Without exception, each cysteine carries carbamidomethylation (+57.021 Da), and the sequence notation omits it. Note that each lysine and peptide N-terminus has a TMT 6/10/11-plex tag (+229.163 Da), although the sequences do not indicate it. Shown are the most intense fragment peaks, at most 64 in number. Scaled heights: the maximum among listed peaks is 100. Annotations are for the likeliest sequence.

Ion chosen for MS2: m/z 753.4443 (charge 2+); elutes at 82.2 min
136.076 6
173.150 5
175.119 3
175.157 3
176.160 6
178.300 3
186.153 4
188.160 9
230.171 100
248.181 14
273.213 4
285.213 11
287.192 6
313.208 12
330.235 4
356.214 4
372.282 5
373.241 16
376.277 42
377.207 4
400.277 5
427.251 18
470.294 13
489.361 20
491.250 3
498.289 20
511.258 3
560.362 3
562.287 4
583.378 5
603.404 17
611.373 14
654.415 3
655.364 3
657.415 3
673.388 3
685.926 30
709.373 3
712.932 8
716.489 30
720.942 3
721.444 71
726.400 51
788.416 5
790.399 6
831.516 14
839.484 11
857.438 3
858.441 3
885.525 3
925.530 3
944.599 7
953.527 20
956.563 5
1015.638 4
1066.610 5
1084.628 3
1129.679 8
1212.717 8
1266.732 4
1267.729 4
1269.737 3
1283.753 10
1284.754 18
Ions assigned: 230.171 -> whole tag, 376.277 -> y1, 377.207 -> b1, 427.251 -> b2-CH4SO, 489.361 -> y2, 491.250 -> b2, 498.289 -> b3-CH4SO, 562.287 -> b3, 603.404 -> y3, 611.373 -> b4-CH4SO, 716.489 -> y4, 721.444 -> prec-CH4SO++, 726.400 -> b5-CH4SO, 790.399 -> b5, 831.516 -> y5, 839.484 -> b6-CH4SO, 944.599 -> y6, 953.527 -> b7-CH4SO, 1015.638 -> y7, 1066.610 -> b8-CH4SO, 1129.679 -> y8
Possible peptides:
#1 M(ox)NALDLNLK (99%)
PTMs: oxidation on M1
Chemical formula: C60[13C]8H118N14[15N]2O19S
Intensity explained: 63%
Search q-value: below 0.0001
Taxon: Mus musculus
Residues the ladder does not order: none

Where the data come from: The sample was taken from Mus musculus. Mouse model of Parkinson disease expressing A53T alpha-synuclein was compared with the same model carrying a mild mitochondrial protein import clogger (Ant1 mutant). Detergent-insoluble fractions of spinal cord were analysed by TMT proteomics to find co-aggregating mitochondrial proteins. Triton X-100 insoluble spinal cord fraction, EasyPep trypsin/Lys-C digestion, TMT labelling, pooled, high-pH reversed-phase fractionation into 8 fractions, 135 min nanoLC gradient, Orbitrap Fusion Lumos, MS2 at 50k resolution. Experimental condition: material: spinal cord, Triton X-100 insoluble fraction; extract: 0.5% Triton X-100 insoluble fraction. Enzymatic digestion was performed using trypsin. Instrument for these spectra: Orbitrap Fusion Lumos.